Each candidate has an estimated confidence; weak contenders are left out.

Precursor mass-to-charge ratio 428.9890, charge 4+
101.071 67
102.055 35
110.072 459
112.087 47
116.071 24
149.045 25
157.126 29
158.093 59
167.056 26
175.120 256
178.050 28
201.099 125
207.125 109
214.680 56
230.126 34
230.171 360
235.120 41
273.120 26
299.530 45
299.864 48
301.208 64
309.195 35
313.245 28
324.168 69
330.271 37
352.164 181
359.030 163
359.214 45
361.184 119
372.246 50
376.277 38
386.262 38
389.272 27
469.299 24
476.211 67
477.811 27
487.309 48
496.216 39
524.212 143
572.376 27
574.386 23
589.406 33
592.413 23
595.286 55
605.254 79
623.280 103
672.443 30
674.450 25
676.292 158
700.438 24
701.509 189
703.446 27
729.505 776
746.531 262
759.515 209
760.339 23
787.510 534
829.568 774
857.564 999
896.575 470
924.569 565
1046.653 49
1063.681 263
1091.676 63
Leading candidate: [+229.1629]-EAK[+229.1629]HIAEDADR (confidence 99%)
Modified residues: a TMT 6/10/11-plex tag on the N-terminus and a TMT 6/10/11-plex tag on K3 | Calculated mass: 1711.9259 Da | Intensity explained: 39% | From protein: Tropomyosin alpha-1 chain (TPM1, P09493) | Location: 150-160 | Organism: Homo sapiens | Neutral mass: 1711.927 Da | Order not fixed by the main ion series: A2-K3, A9-D10
Fragment ions:
101.071 67 n/a
102.055 35 immonium E
110.072 459 immonium H
112.087 47 immonium R-NH3
116.071 24 n/a
149.045 25 n/a
157.126 29 n/a
158.093 59 y1-NH3
167.056 26 n/a
175.120 256 y1
178.050 28 n/a
201.099 125 n/a
207.125 109 n/a
214.680 56 n/a
230.126 34 n/a
230.171 360 whole tag
235.120 41 n/a
273.120 26 y2-NH3
299.530 45 n/a
299.864 48 n/a
301.208 64 n/a
309.195 35 n/a
313.245 28 n/a
324.168 69 n/a
330.271 37 n/a
352.164 181 n/a
359.030 163 n/a
359.214 45 b1
361.184 119 y3
372.246 50 n/a
376.277 38 n/a
386.262 38 n/a
389.272 27 n/a
469.299 24 n/a
476.211 67 y4
477.811 27 n/a
487.309 48 n/a
496.216 39 n/a
524.212 143 n/a
572.376 27 n/a
574.386 23 n/a
589.406 33 n/a
592.413 23 n/a
595.286 55 n/a
605.254 79 y5
623.280 103 n/a
672.443 30 n/a
674.450 25 n/a
676.292 158 y6
700.438 24 n/a
701.509 189 n/a
703.446 27 n/a
729.505 776 n/a
746.531 262 n/a
759.515 209 a3
760.339 23 n/a
787.510 534 b3
829.568 774 n/a
857.564 999 n/a
896.575 470 a4
924.569 565 b4
1046.653 49 n/a
1063.681 263 n/a
1091.676 63 n/a

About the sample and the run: The sample was prepared from Homo sapiens. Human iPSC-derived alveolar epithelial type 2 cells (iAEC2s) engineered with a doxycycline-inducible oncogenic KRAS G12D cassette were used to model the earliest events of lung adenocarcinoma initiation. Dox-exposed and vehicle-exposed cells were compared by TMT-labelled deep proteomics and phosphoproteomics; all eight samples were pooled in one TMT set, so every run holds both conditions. Conditions of this sample: strain: iPSC line with NKX2-1 GFP and SFTPC tdTomato reporters; material: iPSC-derived alveolar epithelial type 2 cells; genotype: doxycycline-inducible KRAS G12D in AAVS1; extract: whole proteome; tmt mix: doxycycline vs vehicle. Protease for the digest: trypsin. Analysis was carried out on Q Exactive HF-X. The peak lists were processed by MaxQuant, which moves fragments of known charge to their 1+ m/z.